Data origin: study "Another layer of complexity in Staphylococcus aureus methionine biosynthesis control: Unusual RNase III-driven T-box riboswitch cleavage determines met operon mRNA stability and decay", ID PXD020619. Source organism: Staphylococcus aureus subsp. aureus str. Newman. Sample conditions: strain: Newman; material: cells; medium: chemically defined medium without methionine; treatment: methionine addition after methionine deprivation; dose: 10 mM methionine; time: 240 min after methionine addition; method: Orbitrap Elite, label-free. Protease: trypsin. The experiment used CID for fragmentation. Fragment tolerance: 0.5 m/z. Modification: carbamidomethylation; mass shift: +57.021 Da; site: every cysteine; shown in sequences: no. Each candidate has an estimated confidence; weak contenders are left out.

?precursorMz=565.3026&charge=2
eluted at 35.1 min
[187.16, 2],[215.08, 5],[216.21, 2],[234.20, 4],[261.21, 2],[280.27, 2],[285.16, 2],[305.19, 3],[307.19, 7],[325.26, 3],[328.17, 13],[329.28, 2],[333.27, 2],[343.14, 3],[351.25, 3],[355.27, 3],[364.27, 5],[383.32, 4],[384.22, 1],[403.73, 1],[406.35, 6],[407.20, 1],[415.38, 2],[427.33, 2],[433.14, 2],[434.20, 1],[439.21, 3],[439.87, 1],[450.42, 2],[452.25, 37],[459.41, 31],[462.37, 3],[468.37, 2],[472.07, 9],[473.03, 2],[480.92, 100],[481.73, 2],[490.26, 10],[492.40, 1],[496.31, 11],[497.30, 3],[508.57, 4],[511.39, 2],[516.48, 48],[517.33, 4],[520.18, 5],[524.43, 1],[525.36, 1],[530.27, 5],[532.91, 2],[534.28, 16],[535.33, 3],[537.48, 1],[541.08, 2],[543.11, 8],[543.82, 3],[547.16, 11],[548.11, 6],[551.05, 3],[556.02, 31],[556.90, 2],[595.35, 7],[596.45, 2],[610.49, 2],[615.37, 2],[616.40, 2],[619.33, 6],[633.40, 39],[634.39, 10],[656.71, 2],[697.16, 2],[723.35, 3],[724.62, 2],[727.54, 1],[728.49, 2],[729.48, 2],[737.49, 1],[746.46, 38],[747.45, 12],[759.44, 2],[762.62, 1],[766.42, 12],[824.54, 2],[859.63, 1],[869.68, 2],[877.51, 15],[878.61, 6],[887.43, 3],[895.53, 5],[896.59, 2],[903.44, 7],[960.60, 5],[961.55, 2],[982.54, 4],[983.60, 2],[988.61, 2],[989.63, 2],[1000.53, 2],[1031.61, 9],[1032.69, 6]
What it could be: {"ILHFVSGDGGK": "90%"}
Calculated monoisotopic mass: 1128.5928 Da
Error: -1.9 ppm
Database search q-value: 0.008
Organism: Staphylococcus aureus
Stretches of unproven order: G7-D8, G9-K11
Peak assignments:
261.21: y(3)
433.14: y(5)
520.18: y(6)
619.33: y(7)
766.42: y(8)
903.44: y(9)
452.25: y(9) 2+
364.27: b(3)
610.49: b(5)
556.02: precursor-H2O 2+